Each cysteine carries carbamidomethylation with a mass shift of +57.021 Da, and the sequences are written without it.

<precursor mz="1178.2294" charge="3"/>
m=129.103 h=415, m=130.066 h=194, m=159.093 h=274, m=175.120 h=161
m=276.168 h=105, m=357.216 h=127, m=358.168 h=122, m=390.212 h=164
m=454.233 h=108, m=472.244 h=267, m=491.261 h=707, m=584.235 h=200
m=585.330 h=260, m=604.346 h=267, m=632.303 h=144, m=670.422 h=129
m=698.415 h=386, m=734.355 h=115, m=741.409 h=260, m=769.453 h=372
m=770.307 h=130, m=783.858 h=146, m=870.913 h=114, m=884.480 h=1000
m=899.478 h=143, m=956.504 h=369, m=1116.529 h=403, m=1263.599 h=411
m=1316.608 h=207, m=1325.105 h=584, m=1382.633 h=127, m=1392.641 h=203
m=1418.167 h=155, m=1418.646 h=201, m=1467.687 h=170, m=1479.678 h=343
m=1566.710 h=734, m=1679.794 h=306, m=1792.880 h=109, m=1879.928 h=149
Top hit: KVEDLLADPENNEWSLLSSEFCGGTHITNTR, 0.99
Modifications: only the fixed ones; Theoretical neutral mass: 3531.6576 Da; Mass error: +2.5 ppm; Bonds covered: 23 of 30; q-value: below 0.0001; Observed mass: 3531.666 Da
What each peak is: imm. W (159.093), y1+ (175.120), y2+ (276.168), b3+ (357.216), y3+ (390.212), b4-H2O+ (454.233), b4+ (472.244), y4+ (491.261), int(PENNE) (584.235), b5+ (585.330), y5+ (604.346), y11++ (632.303), a6+ (670.422), b6+ (698.415), b13++ (734.355), y6+ (741.409), b7+ (769.453), y14++ (783.858), b15++ (870.913), b8+ (884.480), y8+ (899.478), y9+ (956.504), y10+ (1116.529), y11+ (1263.599), y23-NH3++ (1316.608), y23++ (1325.105), y24++ (1382.633), y12+ (1392.641), y13+ (1479.678), y14+ (1566.710), y15+ (1679.794), y16+ (1792.880), y17+ (1879.928)

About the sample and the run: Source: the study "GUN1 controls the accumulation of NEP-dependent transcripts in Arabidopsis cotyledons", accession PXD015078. Taxonomy: Arabidopsis thaliana. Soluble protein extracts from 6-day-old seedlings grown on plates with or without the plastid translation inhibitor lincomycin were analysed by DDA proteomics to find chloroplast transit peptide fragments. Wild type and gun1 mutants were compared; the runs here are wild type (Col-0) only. Sample details: strain: Col-0; genotype: wild type; material: seedlings (cotyledons); treatment: lincomycin; time: 6 days after sowing; extract: soluble protein fraction. The protein sample was treated with trypsin for digestion. What were the spectra measured on? Q Exactive.